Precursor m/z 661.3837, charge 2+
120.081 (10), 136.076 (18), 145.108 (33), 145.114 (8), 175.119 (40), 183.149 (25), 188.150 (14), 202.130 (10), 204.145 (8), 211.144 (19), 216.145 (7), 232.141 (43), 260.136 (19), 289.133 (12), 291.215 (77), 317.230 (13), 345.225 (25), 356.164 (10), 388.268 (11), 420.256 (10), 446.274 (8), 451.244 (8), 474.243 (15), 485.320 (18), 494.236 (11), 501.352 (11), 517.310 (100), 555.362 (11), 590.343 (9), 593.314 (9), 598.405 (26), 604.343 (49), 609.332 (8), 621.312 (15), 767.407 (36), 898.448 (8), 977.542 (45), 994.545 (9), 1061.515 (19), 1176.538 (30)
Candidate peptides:
  [iTRAQ4plex]-SLPIYSPEK[iTRAQ4plex], 99%
PTMs: an iTRAQ 4-plex tag on the N-terminus and an iTRAQ 4-plex tag on K9
Molecular formula: C56[13C]6H100N12[15N]2O17
Calculated mass: 1320.7533 Da
Explained intensity: 60%
Bond coverage: 7 of 8
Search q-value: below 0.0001
Protein: Unconventional myosin-Ib (Myo1b, P46735)
Residues: 60-68
Observed mass: 1320.753 Da
Assigned peaks:
517.310,y3
291.215,y1
604.343,y4
977.542,y7
232.141,b1
767.407,y5
145.108,tag ion
345.225,b2
183.149,int LP-CO
211.144,int LP
136.076,Y immonium
317.230,a2
555.362,b4
420.256,y2
204.145,a1

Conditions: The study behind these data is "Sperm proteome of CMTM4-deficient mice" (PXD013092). The sample is from Mus musculus. Sample details: material: sperm; itraq mix: Cmtm4 knockout and wild type. Proteins were subjected to digestion with trypsin. The instrument was Q Exactive.